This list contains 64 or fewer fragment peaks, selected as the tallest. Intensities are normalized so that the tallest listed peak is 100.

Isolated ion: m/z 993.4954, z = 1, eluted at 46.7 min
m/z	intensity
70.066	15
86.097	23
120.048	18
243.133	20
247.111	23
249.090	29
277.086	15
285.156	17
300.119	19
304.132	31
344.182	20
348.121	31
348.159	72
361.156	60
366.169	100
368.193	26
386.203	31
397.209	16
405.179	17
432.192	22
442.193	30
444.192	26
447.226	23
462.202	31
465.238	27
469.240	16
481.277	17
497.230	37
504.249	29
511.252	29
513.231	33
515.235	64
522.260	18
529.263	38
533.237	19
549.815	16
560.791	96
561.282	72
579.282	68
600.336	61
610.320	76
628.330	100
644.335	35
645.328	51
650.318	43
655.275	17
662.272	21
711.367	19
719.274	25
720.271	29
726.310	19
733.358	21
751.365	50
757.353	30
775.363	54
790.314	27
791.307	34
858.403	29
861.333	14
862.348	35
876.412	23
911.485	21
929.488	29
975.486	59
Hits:
1. IETAGGVM[Oxidation]TV [almost certain]
Mods: oxidation on M8
Error: +3.3 ppm
Backbone bonds with an ion: 8 of 9
Organism: Homo sapiens
Fragment ions:
mz,ion
366.17,y3
465.24,y4
522.26,y5
579.28,y6
650.32,y7
751.37,y8
243.13,b2
344.18,b3
529.26,b6
628.33,b7
775.36,b8
876.41,b9
348.16,y3-18
447.23,y4-18
504.25,y5-18
733.36,y8-18
511.25,b6-18
610.32,b7-18
711.37,b8-64
757.35,b8-18
858.40,b9-18
600.34,a7
929.49,parent-64
975.49,parent-18
285.16,internal-AGGV
304.13,internal-GVM[Oxidation]
361.16,internal-GGVM[Oxidation]
405.18,internal-GVM[Oxidation]T
86.10,imm(L/I)

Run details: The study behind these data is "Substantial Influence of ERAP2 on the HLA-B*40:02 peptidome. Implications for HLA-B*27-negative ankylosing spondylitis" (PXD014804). The sample under study is from Homo sapiens. Sample conditions: strain: HMy2.C1R transfected with HLA-B*40:02; material: B lymphoblastoid cells; extract: HLA class I-bound peptides (W6/32 immunoaffinity, acid elution). Which protease was used? None; the peptides were measured undigested. The peptide ions were fragmented by HCD; the mass spectrometer was Q Exactive.